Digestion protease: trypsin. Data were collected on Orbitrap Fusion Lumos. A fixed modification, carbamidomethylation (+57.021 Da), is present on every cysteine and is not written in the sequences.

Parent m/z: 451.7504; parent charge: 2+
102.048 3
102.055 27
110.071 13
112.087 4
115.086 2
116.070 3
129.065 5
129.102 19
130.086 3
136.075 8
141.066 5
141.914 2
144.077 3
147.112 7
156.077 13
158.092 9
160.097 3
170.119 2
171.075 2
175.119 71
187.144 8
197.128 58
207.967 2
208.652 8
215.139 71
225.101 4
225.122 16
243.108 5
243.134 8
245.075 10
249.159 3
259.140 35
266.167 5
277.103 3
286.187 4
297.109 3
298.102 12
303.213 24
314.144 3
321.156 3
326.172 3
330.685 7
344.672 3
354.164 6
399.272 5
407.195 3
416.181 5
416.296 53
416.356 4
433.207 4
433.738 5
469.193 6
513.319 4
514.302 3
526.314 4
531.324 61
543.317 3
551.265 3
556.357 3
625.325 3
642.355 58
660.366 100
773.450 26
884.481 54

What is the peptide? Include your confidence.
  ELEDLKR 0.99

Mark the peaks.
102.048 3 unknown
102.055 27 a1
110.071 13 unknown
112.087 4 R-NH3 immonium
115.086 2 unknown
116.070 3 unknown
129.065 5 unknown
129.102 19 unknown
130.086 3 unknown
136.075 8 unknown
141.066 5 unknown
141.914 2 unknown
144.077 3 unknown
147.112 7 unknown
156.077 13 unknown
158.092 9 y1-NH3
160.097 3 unknown
170.119 2 unknown
171.075 2 unknown
175.119 71 y1
187.144 8 unknown
197.128 58 unknown
207.967 2 unknown
208.652 8 unknown
215.139 71 a2
225.101 4 unknown
225.122 16 b2-H2O
243.108 5 unknown
243.134 8 b2
245.075 10 internal-ED
249.159 3 unknown
259.140 35 unknown
266.167 5 y4^2
277.103 3 unknown
286.187 4 y2-NH3
297.109 3 unknown
298.102 12 unknown
303.213 24 y2
314.144 3 unknown
321.156 3 unknown
326.172 3 unknown
330.685 7 y5^2
344.672 3 unknown
354.164 6 b3-H2O
399.272 5 y3-NH3
407.195 3 unknown
416.181 5 unknown
416.296 53 y3
416.356 4 unknown
433.207 4 unknown
433.738 5 unknown
469.193 6 b4-H2O
513.319 4 y4-H2O
514.302 3 y4-NH3
526.314 4 unknown
531.324 61 y4
543.317 3 unknown
551.265 3 unknown
556.357 3 unknown
625.325 3 unknown
642.355 58 y5-H2O
660.366 100 y5
773.450 26 y6
884.481 54 unknown

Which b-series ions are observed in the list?
b2.

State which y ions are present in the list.
y1, y2, y3, y4, y5 and y6.